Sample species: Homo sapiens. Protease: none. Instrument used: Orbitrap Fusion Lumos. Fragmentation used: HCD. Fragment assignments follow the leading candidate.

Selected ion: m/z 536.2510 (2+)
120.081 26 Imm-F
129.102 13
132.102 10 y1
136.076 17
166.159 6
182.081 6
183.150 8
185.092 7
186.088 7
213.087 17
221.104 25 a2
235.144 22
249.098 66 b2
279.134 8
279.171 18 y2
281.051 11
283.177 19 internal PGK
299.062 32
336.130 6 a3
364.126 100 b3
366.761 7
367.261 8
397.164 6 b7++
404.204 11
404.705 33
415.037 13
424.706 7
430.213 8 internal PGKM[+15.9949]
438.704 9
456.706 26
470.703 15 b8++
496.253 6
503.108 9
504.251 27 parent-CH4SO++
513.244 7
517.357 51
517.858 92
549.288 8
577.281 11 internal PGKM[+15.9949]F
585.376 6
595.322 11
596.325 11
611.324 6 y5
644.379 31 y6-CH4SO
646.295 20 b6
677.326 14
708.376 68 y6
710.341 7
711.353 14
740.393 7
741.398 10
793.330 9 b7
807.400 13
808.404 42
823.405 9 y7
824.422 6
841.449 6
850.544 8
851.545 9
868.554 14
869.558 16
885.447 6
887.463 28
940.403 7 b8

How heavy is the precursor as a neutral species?
1070.487 Da [(m/z − 1.00728) × 2].

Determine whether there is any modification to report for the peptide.
Yep: cyclisation to pyroglutamate on the N-terminus and oxidation on M7.

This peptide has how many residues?
Peptide length = 9 residues.

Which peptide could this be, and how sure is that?
1. [-17.0265]-QHDPGKM[+15.9949]FI, probability 0.99